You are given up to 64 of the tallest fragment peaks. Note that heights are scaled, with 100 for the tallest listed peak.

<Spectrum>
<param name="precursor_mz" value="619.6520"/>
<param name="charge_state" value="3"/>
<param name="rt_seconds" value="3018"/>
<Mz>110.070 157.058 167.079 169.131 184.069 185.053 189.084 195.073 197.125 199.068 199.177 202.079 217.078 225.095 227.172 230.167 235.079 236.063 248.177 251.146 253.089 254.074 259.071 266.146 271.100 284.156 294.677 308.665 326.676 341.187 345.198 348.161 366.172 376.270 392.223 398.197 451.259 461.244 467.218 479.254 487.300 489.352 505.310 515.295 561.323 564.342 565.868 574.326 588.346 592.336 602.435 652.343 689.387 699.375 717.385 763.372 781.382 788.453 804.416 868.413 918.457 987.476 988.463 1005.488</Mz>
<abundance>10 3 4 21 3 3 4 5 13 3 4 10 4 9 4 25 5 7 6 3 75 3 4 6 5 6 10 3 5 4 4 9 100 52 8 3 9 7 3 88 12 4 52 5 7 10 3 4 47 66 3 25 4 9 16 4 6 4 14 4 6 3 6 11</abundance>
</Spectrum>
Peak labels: 376.270 -> y1 | 505.310 -> y2 | 652.343 -> y3 | 326.676 -> y3^2 | 781.382 -> y4 | 868.413 -> y5 | 253.089 -> b2 | 366.172 -> b3 | 479.254 -> b4 | 592.336 -> b5 | 689.387 -> b6 | 345.198 -> b6^2 | 788.453 -> b7 | 487.300 -> y2-H2O | 588.346 -> y3-CH4SO | 294.677 -> y3-CH4SO^2 | 717.385 -> y4-CH4SO | 763.372 -> y4-H2O | 804.416 -> y5-CH4SO | 918.457 -> y6-CH4SO | 1005.488 -> y7-CH4SO | 235.079 -> b2-H2O | 348.161 -> b3-H2O | 461.244 -> b4-H2O | 574.326 -> b5-H2O | 225.095 -> a2 | 451.259 -> a4 | 564.342 -> a5 | 169.131 -> internal-PV-CO | 184.069 -> internal-SN-H2O | 189.084 -> internal-SE-CO | 197.125 -> internal-PV | 199.068 -> internal-SE-H2O | 199.177 -> internal-LL-CO | 202.079 -> internal-SN | 217.078 -> internal-SE | 227.172 -> internal-LL | 251.146 -> internal-HL | 266.146 -> internal-PVS-H2O | 284.156 -> internal-PVS | 398.197 -> internal-PVSN | 110.070 -> Imm-H | 230.167 -> whole tag
First choice: DHLLIPVSNSEM(ox)EK(tmt) 99%
Mods: oxidation on M12 and a TMT 6/10/11-plex tag on K14 | Calculated mass: 1855.9553 Da | Bonds covered: 11 of 13 | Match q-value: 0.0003 | Organism: Mus musculus | Order not shown by the fragments: D1-H2, S8-N9

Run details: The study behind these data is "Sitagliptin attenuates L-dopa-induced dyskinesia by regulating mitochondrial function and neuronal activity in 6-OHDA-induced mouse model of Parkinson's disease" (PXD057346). Species: Mus musculus. The sample: run type: fraction series; material: striatum; mixed conditions: vehicle + L-dopa and sitagliptin + L-dopa; fraction: fraction 01. The protease used was trypsin. Spectra from Orbitrap Exploris 240, fragmentation method HCD.